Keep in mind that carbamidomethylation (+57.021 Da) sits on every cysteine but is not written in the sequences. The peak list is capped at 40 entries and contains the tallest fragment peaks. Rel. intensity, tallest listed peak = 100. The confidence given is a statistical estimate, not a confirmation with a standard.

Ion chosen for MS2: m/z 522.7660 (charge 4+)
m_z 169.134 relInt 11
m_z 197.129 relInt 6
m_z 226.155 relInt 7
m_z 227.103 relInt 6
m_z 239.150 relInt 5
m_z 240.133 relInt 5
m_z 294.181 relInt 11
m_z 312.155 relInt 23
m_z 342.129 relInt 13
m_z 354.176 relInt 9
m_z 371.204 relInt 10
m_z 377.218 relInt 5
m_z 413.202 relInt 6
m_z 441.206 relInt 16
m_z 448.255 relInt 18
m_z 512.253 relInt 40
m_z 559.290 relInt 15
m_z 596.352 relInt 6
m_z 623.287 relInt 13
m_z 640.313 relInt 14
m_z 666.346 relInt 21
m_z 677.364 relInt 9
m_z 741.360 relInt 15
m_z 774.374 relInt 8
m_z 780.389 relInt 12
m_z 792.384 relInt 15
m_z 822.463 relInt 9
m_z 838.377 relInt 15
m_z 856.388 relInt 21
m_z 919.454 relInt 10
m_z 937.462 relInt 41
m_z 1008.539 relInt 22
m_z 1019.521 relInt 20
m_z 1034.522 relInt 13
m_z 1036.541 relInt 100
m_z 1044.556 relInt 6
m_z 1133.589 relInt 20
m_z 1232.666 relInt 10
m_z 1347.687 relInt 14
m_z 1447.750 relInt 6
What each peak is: 294.181 y2 +FK; 512.253 y4 +AM[+15.9949]; 640.313 y5 +Q; 741.360 y6 +T; 856.388 y7 +D; 371.204 b3 +KQN; 596.352 b5 +PK; 1036.541 b9; 1133.589 b10 +P; 1232.666 b11 +V; 1347.687 b12 +D; 377.218 y3-CH4SO; 448.255 y4-CH4SO; 623.287 y5-NH3; 677.364 y6-CH4SO; 792.384 y7-CH4SO; 838.377 y7-H2O; 239.150 b2-H2O; 240.133 b2-NH3; 354.176 b3-NH3; 1019.521 b9-NH3; 780.389 b14-NH3²⁺; 169.134 int. VP-CO; 197.129 int. VP; 226.155 int. PK; 227.103 int. PE; 312.155 int. DVP; 342.129 int. PED; 413.202 int. PVDT; 666.346 int. PKPEDV
Proposed peptide: KQNPKPEDVPVDTQAM[+15.9949]FK
Estimated confidence: 99%
Modified residues: oxidation on M16 | Molecular formula: C91H146N24O30S | Explained intensity: 77% | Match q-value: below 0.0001 | Taxon: Sordaria macrospora | Order not fixed by the main ion series: K1-N3, P4-K5, P6-V9, A15-M16, F17-K18

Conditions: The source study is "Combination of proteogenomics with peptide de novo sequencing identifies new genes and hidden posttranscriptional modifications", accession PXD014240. Sample origin: Sordaria macrospora. Sample details: strain: R19027 (wild type); genotype: wild type; genome: PRJNA391581; material: mycelium; time: 7 days; medium: BMM liquid medium; method: trypsin digestion, pH 8. Protein digestion was performed with trypsin.